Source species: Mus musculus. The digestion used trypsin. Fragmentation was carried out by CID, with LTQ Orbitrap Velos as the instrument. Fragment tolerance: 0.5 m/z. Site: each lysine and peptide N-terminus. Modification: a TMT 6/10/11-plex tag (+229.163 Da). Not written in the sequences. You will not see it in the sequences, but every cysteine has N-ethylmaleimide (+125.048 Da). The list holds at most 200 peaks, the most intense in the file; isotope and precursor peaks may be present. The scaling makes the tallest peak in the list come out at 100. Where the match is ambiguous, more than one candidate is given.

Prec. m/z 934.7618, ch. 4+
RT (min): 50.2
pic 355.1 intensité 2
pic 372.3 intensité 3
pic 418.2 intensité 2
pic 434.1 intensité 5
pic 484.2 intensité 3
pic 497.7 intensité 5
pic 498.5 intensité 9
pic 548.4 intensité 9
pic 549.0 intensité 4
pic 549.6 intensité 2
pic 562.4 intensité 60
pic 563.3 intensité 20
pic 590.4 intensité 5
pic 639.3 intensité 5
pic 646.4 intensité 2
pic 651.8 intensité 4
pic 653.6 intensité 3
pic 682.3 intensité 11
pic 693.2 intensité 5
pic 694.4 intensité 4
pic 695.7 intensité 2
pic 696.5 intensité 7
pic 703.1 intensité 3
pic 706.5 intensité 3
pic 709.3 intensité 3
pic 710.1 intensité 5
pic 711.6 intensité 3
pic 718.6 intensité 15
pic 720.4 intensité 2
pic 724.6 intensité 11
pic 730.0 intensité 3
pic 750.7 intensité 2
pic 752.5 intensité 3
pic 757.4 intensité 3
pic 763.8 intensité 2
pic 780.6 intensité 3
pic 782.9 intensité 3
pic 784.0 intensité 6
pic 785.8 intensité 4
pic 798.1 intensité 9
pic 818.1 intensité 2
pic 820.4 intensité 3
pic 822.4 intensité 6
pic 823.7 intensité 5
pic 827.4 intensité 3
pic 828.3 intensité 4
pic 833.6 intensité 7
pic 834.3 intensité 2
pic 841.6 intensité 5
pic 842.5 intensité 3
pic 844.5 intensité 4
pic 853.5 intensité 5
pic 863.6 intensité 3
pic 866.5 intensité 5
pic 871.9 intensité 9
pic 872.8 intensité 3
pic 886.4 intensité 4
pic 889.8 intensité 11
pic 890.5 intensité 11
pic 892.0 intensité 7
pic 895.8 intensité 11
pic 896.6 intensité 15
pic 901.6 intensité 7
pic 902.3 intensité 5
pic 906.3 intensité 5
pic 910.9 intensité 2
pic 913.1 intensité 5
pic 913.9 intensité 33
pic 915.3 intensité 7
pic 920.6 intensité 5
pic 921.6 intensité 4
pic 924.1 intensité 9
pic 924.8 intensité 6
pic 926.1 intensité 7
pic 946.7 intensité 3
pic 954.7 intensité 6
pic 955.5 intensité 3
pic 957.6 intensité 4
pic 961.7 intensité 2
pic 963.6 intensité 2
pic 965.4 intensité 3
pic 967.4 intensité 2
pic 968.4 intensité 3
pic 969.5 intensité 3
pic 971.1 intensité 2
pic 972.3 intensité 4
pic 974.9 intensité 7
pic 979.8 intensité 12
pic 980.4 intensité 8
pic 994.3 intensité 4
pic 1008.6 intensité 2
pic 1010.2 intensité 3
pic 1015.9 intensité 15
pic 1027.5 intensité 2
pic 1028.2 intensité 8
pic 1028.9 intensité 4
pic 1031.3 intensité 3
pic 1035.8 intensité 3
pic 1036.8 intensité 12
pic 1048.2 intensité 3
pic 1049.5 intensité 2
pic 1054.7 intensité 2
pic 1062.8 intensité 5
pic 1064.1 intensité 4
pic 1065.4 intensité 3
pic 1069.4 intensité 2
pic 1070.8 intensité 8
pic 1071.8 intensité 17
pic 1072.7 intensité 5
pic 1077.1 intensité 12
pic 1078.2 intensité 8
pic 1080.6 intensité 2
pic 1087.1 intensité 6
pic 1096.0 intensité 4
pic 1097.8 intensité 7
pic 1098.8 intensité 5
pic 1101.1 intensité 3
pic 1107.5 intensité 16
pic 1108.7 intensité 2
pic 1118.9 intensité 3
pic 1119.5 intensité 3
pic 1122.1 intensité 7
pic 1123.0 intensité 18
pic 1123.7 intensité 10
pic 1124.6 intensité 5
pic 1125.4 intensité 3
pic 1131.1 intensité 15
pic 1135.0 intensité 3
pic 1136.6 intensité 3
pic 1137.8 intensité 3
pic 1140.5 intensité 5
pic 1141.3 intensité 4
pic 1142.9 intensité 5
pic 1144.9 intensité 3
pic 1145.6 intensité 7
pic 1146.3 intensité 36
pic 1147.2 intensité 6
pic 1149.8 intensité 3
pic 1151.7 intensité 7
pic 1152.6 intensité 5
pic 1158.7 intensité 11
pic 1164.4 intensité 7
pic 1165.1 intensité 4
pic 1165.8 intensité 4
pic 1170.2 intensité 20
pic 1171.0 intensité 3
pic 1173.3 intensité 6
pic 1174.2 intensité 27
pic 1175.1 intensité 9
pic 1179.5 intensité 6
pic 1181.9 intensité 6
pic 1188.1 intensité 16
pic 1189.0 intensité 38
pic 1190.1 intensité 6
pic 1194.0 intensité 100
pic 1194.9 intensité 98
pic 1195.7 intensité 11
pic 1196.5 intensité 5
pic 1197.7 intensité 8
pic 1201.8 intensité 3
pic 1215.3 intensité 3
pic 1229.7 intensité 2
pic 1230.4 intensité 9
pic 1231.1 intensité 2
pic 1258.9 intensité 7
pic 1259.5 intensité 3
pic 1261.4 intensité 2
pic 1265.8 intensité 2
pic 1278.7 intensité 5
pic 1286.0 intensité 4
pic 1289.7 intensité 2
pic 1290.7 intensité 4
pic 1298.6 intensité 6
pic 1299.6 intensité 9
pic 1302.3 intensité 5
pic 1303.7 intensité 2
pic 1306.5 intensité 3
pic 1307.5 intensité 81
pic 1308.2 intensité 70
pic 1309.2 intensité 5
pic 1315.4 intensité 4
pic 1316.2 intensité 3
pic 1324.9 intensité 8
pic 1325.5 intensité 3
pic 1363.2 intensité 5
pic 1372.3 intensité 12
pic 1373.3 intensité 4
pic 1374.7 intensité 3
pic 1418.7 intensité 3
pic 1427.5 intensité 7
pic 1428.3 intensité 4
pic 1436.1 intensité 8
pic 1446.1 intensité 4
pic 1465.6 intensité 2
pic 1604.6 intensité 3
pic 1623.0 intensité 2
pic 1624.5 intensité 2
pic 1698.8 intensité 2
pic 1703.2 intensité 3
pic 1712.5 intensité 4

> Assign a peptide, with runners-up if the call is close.
AAHKQEPGLGFSFELTEQQKEFQATAR (very high, 99%)

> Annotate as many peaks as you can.
1307.5: y21++, 562.4: b6++, 1146.3: y26+++, 1071.8: y16++, 1188.1: b26+++, 718.6: y10++, 979.8: b14++, 889.8: y13++, 724.6: b10++, 1123.7: b6, 798.1: b11++, 1230.4: y19++, 871.9: y21+++, 822.4: y7, 1124.6: b6 M+1, 866.5: b4, 372.3: b2, 418.2: y4

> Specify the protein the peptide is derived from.
Medium-chain specific acyl-CoA dehydrogenase, mitochondrial (Acadm, P45952), residues 27 to 53.

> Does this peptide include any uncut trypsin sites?
The peptide has 2, after K4 and K20.

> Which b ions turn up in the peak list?
b2, b4, b6, b10, b11, b14 and b26.

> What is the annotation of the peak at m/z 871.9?
The signal at m/z 871.9 is annotated y21+++: the last 21 residues (PGLGFSFELTEQQKEFQATAR), charge 3+.